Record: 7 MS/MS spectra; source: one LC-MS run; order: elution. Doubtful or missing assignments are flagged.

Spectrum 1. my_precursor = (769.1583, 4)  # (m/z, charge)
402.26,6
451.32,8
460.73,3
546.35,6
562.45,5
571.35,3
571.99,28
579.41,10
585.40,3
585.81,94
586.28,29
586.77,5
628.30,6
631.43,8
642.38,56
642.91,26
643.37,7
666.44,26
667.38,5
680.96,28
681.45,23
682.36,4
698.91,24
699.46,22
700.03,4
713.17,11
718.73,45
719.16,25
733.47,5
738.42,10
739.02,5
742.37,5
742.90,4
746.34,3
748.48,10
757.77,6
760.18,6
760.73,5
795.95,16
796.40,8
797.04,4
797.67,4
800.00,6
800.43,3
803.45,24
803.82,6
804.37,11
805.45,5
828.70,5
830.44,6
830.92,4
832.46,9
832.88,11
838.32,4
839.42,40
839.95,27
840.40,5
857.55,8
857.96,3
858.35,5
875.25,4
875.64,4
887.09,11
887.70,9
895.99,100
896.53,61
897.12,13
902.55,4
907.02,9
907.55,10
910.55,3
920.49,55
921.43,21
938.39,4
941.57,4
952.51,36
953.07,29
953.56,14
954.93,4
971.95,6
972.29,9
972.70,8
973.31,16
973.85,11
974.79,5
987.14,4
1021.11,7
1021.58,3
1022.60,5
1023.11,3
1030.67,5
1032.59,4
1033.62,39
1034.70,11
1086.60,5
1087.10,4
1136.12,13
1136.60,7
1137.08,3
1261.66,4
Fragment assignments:
mz,ion
451.32,y1+
579.41,y2+
666.44,y3+
803.45,y4+
1030.67,y6+
1261.66,y8+
738.42,y10++
795.95,y11++
839.42,y12++
895.99,y13++
952.51,y14++
1021.11,y15++
718.73,y16+++
546.35,b2+
920.49,b5+
1033.62,b6+
585.81,b7++
642.38,b8++
698.91,b9++
800.00,b11++
857.55,b12++
907.02,b13++
987.14,b14++
1022.60,b15++
1086.60,b16++
1136.12,b17++
887.09,y13-H2O++
667.38,y3+ isotope
921.43,b5+ isotope
1034.70,b6+ isotope
Leading candidate: [TMTpro]-LQC[Carbamidomethyl]VDLHIISN[Deamidated]DVC[Carbamidomethyl]AQVHSQK[TMTpro]
Certainty: secure, 98%
Lower-ranked matches: none found

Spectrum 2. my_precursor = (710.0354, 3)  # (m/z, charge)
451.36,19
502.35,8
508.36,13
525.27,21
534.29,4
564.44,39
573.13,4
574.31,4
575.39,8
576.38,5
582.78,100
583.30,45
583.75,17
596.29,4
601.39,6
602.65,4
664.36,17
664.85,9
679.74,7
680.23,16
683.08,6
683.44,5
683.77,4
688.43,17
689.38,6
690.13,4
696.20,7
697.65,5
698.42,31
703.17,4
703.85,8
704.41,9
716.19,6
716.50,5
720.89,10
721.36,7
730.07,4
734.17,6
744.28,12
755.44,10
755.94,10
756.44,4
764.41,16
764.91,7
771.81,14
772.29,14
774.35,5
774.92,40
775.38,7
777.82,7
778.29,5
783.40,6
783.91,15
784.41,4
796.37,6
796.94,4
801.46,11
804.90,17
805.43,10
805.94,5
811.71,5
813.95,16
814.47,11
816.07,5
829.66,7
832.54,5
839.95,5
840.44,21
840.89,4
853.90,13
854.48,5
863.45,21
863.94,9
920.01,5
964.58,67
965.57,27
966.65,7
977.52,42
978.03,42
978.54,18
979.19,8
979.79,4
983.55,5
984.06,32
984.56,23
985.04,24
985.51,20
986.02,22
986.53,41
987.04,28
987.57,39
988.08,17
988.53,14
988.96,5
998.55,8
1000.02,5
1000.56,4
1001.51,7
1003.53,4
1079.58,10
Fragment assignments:
mz,ion
502.35,y4+
601.39,y5+
688.43,y6+
801.46,y7+
964.58,y8+
1079.58,y9+
525.27,b6++
582.78,b7++
664.36,b8++
764.41,b10++
813.95,b11++
863.45,b12++
977.52,b14++
575.39,b2-NH3+
564.44,a2+
965.57,y8+ isotope
Leading candidate: [TMTpro]-RMPC[Carbamidomethyl]AEDYLSVVLN[Deamidated]R
Certainty: probable, 95%
Lower-ranked matches: none found

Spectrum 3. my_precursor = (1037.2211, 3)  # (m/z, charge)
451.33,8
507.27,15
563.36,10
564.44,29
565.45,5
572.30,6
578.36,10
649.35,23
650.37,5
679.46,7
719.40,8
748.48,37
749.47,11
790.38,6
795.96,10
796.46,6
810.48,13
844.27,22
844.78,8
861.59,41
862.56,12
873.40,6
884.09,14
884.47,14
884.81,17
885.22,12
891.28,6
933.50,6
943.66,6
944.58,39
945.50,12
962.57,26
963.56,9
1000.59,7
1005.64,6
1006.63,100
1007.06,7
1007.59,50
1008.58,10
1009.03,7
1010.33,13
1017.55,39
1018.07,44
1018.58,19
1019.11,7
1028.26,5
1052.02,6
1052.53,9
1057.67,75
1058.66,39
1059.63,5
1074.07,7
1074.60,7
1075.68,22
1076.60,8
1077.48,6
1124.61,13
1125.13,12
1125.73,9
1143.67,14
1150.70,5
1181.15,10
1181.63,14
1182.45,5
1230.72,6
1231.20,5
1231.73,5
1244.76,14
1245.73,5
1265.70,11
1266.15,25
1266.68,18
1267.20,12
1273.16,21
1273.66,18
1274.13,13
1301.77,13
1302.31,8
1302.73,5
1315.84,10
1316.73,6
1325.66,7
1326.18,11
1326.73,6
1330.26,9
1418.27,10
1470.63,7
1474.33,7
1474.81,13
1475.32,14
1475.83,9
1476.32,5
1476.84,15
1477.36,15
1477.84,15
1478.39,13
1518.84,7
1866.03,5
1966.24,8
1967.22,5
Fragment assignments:
mz,ion
451.33,y1+
564.44,y2+
679.46,y3+
810.48,y4+
1006.63,y6+
1143.67,y7+
572.30,y7++
1244.76,y8+
1315.84,y9+
795.96,y11++
1866.03,y13+
1017.55,y15++
1074.07,y16++
1124.61,y17++
1181.15,y18++
1230.72,y19++
1266.15,y20++
1301.77,y21++
507.27,b2+
578.36,b3+
649.35,b4+
748.48,b5+
861.59,b6+
962.57,b7+
1075.68,b8+
1518.84,b12+
1052.53,b17++
1273.16,b21++
944.58,b7-H2O+
1057.67,b8-H2O+
565.45,y2+ isotope
650.37,b4+ isotope
749.47,b5+ isotope
862.56,b6+ isotope
945.50,b7-H2O+ isotope
963.56,b7+ isotope
1058.66,b8-H2O+ isotope
1076.60,b8+ isotope
1245.73,y8+ isotope
1316.73,y9+ isotope
Leading candidate: [TMTpro]-SDAAVLTIPAC[Carbamidomethyl]DFQATHPVMDLK[TMTpro] at M+1
Certainty: secure, 99%
Lower-ranked matches: none found

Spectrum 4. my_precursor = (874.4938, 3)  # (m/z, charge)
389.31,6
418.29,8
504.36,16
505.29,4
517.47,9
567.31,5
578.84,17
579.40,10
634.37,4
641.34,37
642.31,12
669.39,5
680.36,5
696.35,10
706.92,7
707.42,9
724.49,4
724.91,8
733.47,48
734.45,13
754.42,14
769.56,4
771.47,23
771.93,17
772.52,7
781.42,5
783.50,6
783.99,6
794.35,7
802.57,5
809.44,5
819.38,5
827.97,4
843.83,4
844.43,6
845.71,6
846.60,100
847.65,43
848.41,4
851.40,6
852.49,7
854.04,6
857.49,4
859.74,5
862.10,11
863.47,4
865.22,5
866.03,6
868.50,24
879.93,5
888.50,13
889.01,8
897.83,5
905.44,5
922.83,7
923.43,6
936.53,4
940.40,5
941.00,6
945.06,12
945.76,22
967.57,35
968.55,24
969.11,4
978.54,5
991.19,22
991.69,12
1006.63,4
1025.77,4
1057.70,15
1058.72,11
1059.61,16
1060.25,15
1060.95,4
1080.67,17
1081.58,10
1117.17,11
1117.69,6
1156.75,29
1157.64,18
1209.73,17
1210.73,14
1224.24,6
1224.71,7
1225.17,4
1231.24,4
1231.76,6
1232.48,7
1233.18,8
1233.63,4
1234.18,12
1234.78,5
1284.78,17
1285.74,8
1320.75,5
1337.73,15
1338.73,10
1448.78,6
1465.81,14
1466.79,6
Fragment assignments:
mz,ion
389.31,y3+
504.36,y4+
641.34,y5+
754.42,y6+
868.50,y7+
967.57,y8+
1080.67,y9+
1209.73,y10+
1337.73,y11+
669.39,y11++
1465.81,y12+
888.50,y15++
945.06,y16++
418.29,b1+
517.47,b2+
846.60,b5+
1057.70,b7+
1156.75,b8+
578.84,b8++
1284.78,b9+
706.92,b10++
771.47,b11++
827.97,b12++
991.19,b15++
1059.61,b16++
1117.17,b17++
1224.24,b19++
1320.75,y11-NH3+
1448.78,y12-NH3+
733.47,b4+ or y12++
505.29,y4+ isotope
642.31,y5+ isotope
847.65,b5+ isotope
968.55,y8+ isotope
1058.72,b7+ isotope
1081.58,y9+ isotope
1157.64,b8+ isotope
1210.73,y10+ isotope
1285.74,b9+ isotope
1338.73,y11+ isotope
1466.79,y12+ isotope
Leading candidate: [TMTpro]-LVTDLPNVQQEIVNIHN[Deamidated]TLR
Certainty: secure, 98%
Lower-ranked matches: none found

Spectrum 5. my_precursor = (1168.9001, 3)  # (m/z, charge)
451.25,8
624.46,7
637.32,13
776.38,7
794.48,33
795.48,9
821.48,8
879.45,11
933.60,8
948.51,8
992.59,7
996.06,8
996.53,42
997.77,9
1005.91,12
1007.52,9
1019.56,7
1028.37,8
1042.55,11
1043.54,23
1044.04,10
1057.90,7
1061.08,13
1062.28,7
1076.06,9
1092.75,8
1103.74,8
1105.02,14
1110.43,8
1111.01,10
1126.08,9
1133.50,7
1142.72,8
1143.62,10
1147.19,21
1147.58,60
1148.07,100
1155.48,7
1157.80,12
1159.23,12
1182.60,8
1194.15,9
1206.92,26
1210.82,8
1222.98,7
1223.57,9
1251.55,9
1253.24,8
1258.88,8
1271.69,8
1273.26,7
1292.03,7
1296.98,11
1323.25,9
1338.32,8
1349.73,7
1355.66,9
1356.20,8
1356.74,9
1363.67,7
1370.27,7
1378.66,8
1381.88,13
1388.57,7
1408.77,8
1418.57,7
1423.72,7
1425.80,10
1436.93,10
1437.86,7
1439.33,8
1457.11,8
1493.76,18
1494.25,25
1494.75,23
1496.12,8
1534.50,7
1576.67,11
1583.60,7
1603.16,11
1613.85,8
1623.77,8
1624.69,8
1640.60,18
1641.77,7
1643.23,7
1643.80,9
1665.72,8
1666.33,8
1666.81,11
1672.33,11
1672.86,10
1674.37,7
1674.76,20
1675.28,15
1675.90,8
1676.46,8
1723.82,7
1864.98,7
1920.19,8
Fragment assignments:
mz,ion
451.25,y3+
637.32,y5+
879.45,y7+
1042.55,y8+
821.48,y13++
992.59,y16++
1356.20,y23++
794.48,b4+
1019.56,b6+
1223.57,b8+
1408.77,b10+
1665.72,b26++
1623.77,y13-H2O+
776.38,b4-H2O+
1425.80,b22-H2O++
1493.76,a11+
795.48,b4+ isotope
1624.69,y13-H2O+ isotope
Leading candidate: [TMTpro]-ESSWPQGFGQLTQLGM[Oxidation]EQ[Deamidated]HYELGEYIR
Certainty: uncertain, 45%
Lower-ranked matches: [TMTpro]-ESSWPQGFGQLTQ[Deamidated]LGM[Oxidation]EQHYELGEYIR - outside chance, 30%; [TMTpro]-ESSWPQGFGQLTQLGM[Oxidation]EQHYELGEYIR at M+1 - outside chance, 10%

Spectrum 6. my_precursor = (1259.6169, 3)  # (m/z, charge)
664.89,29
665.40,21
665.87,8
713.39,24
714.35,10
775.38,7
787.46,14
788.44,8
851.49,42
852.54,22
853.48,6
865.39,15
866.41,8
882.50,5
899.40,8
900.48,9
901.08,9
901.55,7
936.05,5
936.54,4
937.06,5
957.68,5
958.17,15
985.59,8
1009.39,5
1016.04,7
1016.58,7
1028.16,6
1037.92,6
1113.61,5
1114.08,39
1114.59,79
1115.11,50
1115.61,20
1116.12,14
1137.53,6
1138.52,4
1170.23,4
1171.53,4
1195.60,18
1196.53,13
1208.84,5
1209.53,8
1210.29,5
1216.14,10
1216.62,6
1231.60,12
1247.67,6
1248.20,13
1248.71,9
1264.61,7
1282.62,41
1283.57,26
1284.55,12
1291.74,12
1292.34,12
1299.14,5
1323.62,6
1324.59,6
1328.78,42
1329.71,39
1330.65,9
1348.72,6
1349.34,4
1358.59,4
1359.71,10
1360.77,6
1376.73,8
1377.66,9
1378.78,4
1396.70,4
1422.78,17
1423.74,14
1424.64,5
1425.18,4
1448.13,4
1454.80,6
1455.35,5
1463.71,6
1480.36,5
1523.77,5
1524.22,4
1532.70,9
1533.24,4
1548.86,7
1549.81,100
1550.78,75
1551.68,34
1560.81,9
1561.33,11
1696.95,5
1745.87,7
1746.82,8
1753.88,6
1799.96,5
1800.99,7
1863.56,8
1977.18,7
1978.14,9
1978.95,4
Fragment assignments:
mz,ion
851.49,y7+
1231.60,y11+
1328.78,y12+
664.89,y12++
1799.96,y16+
900.48,y16++
936.05,y17++
1016.04,y18++
1114.08,y20++
1247.67,y23++
1009.39,b6+
1195.60,b7+
1282.62,b8+
1549.81,b11+
1745.87,b13+
852.54,y7+ isotope
1196.53,b7+ isotope
1283.57,b8+ isotope
1329.71,y12+ isotope
1550.78,b11+ isotope
1746.82,b13+ isotope
1800.99,y16+ isotope
Leading candidate: [TMTpro]-C[Carbamidomethyl]TEEGQWSPGIPVC[Carbamidomethyl]APITC[Carbamidomethyl]PPPSVPM[Oxidation]FATLR at M+1
Certainty: probable, 90%
Lower-ranked matches: none found

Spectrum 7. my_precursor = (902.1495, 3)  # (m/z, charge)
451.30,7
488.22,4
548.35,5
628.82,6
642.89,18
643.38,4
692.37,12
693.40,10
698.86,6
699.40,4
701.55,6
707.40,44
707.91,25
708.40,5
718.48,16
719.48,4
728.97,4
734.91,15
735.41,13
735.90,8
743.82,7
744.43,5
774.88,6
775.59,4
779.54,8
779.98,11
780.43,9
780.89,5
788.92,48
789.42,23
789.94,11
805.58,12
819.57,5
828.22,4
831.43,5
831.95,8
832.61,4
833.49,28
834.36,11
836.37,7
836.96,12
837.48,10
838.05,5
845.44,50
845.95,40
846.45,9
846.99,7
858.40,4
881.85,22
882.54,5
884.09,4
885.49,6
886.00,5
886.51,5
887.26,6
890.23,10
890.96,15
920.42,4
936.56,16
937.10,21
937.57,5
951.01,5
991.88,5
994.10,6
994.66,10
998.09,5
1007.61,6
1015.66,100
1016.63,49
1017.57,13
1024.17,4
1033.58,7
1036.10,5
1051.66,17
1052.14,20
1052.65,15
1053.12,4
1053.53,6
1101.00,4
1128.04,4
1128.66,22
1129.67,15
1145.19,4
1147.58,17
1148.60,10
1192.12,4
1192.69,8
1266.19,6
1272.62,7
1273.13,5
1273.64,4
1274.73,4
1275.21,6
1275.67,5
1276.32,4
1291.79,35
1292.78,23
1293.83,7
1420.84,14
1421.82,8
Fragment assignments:
mz,ion
451.30,y3+
692.37,y6+
805.58,y7+
1015.66,y9+
1128.66,y10+
1291.79,y11+
1420.84,y12+
779.54,y13++
936.56,y16++
994.10,y17++
1051.66,y18++
718.48,b4+
833.49,b5+
920.42,b6+
1033.58,b7+
1147.58,b8+
642.89,b9++
707.40,b10++
788.92,b11++
845.44,b12++
719.48,b4+ isotope
834.36,b5+ isotope
1016.63,y9+ isotope
1148.60,b8+ isotope
1292.78,y11+ isotope
1421.82,y12+ isotope
Leading candidate: [TMTpro]-IANDN[Deamidated]SLNHEYLPILGLAEFR
Certainty: probable, 95%
Lower-ranked matches: none found

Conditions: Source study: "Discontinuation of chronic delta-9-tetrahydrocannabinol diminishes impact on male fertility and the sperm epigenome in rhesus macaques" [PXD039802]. Origin (species): Macaca mulatta. Conditions of this sample: run type: fraction series; material: seminal fluid; mixed conditions: pre-THC, moderate THC, heavy THC and post-discontinuation samples plus pooled reference. Digestion: trypsin. Mass spectrometer used: Orbitrap Fusion. Expect fragment mass errors of up to 0.5 m/z.